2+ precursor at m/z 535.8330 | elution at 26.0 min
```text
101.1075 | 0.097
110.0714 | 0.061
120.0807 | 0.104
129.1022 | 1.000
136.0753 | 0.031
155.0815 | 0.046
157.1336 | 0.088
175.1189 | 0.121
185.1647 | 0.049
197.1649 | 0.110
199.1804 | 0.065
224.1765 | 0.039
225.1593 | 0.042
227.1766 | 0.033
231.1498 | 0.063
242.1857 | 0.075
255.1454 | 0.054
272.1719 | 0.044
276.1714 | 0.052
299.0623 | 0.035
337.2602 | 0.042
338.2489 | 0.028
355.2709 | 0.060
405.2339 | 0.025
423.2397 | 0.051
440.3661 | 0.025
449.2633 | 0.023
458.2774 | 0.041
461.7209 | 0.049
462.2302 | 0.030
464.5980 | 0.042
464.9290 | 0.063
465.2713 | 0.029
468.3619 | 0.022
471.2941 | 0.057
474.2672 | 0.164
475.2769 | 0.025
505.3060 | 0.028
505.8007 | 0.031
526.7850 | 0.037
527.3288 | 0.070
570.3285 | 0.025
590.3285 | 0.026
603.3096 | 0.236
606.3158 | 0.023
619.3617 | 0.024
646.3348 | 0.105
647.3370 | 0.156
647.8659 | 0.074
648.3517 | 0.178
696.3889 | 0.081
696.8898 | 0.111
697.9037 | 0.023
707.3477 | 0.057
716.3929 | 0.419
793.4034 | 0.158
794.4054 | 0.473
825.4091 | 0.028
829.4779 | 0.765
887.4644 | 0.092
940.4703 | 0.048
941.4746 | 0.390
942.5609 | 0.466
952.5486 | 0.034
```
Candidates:
1. KLLLEGLER 0.99
Calculated mass: 1069.6495 Da
Precursor mass error: +1.8 ppm
Explained intensity: 35%
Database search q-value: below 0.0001
Taxon: Akkermansia muciniphila
Measured neutral mass: 1069.651 Da
Fragment ions: {"829.4779": "y7", "942.5609": "y8", "716.3929": "y6", "603.3096": "y5", "474.2672": "y4", "175.1189": "y1", "101.1075": "a1", "242.1857": "b2", "355.2709": "b3", "225.1593": "b2-NH3", "337.2602": "b3-H2O", "224.1765": "b2-H2O"}
Likely interfering peptide: KFFGMSVPR [z=2] - y2 272.1719, b2 276.1714, b3 423.2397, y6 646.3348, y7 793.4034, y8 940.4703

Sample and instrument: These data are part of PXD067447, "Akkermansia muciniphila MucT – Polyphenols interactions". Sampled organism(s): Akkermansia muciniphila ATCC BAA-835. Experimental condition: strain: MucT (ATCC BAA-835); material: cells; medium: basal medium; treatment: vehicle control; time: 12 h. Enzyme: trypsin. Run on Orbitrap Exploris 480, fragmented with HCD.